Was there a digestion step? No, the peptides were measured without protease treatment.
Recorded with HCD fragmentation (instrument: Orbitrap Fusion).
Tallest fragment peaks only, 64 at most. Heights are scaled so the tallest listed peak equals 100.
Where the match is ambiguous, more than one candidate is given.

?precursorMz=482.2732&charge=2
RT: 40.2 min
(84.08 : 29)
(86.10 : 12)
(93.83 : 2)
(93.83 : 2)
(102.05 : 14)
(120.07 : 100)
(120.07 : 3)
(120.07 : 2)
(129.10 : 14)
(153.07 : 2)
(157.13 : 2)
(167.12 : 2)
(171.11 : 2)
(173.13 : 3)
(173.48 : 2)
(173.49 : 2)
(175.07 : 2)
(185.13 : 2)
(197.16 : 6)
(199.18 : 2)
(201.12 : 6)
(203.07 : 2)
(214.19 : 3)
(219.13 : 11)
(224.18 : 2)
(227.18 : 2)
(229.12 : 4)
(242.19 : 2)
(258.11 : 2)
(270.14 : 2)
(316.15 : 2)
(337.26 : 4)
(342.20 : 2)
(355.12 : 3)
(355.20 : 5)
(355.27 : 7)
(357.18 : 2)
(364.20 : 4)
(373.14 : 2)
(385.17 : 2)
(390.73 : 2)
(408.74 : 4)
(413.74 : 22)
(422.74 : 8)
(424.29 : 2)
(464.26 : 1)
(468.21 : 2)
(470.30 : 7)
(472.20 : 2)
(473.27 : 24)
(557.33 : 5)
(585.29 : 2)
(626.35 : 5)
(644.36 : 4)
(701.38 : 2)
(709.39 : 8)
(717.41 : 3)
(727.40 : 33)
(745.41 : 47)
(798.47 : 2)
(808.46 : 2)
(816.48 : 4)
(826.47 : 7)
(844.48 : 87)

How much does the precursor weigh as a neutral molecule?
Taking the proton mass 1.00728 off the m/z and then multiplying by 2 gives 962.532 Da.

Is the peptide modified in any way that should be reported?
Nope.

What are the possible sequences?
{"KLLDSSTVT": 0.99}

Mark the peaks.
[(84.08, "imm. K-NH3"), (86.10, "imm. L/I"), (102.05, "y(1)-H2O"), (120.07, "y(1)"), (175.07, "int SS"), (199.18, "int LL-CO"), (201.12, "y(2)-H2O"), (203.07, "int DS"), (214.19, "a(2)"), (219.13, "y(2)"), (224.18, "b(2)-H2O"), (227.18, "int LL"), (229.12, "int LD"), (242.19, "b(2)"), (316.15, "int LDS"), (337.26, "b(3)-H2O"), (342.20, "int LLD"), (355.27, "b(3)"), (364.20, "b(7)-H2O++"), (413.74, "b(8)-H2O++"), (422.74, "b(8)++"), (470.30, "b(4)"), (473.27, "parent-H2O++"), (557.33, "b(5)"), (626.35, "b(6)-H2O"), (644.36, "b(6)"), (717.41, "a(7)"), (727.40, "b(7)-H2O"), (745.41, "b(7)"), (816.48, "a(8)"), (826.47, "b(8)-H2O"), (844.48, "b(8)")]